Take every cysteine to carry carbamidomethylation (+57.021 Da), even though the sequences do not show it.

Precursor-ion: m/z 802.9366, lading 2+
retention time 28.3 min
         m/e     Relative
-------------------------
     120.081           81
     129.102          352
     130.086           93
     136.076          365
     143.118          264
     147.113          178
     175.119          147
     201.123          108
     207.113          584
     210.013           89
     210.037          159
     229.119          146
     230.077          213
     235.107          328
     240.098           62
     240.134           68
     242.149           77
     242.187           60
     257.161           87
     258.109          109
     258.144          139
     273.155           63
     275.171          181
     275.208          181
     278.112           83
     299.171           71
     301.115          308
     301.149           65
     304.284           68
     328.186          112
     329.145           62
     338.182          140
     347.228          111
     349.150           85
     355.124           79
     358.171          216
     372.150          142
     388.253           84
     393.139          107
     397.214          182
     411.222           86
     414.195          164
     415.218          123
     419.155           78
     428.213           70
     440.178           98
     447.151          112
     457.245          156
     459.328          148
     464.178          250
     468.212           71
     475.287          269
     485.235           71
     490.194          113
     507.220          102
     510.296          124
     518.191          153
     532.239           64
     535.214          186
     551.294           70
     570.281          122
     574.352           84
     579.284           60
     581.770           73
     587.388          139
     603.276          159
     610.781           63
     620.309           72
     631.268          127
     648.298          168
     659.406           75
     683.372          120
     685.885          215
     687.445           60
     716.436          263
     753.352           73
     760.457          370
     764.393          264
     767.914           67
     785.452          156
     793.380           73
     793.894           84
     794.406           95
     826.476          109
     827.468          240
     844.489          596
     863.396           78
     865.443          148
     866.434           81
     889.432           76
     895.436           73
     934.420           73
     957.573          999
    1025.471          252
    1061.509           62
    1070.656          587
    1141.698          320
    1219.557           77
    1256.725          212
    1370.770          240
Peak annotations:
  129.102 y1-18
  130.086 y1-17
  136.076 Imm-Y
  147.113 y1
  207.113 a2
  230.077 internal ND
  235.107 b2
  240.098 internal QE-18
  242.149 internal IQ
  242.187 internal LK
  258.109 internal QE
  275.208 y2
  278.112 internal YN
  301.115 internal NDA
  329.145 internal EQA
  349.150 b3
  393.139 internal YND
  414.195 internal NDAL
  447.151 b4-17
  459.328 y4
  464.178 b4
  507.220 a5
  518.191 b5-17
  535.214 b5
  587.388 y5
  631.268 b6-17
  648.298 b6
  685.885 y12^2+
  716.436 y6
  826.476 y7-18
  827.468 y7-17
  844.489 y7
  889.432 b8
  957.573 y8
  1070.656 y9
  1141.698 y10
  1256.725 y11
  1370.770 y12
Best candidate: AYNDALIQEQALKK
Assignment confidence: 0.99
Theoretical neutral mass: 1603.8570 Da; Matched intensity: 55%; Backbone bonds with an ion: 11 of 13; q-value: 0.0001; Organism: Toxoplasma gondii

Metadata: Sample: Toxoplasma gondii GT1. Tachyzoite lysates immunoprecipitated with anti-HA (Protein A beads); inputs urea/trypsin digested, IPs digested with iST kit (Trypsin/LysC); nanoLC C18 90 min gradient on Q Exactive HF, DDA top20 HCD. Sample details: material: tachyzoites. Enzyme used for proteolysis: trypsin.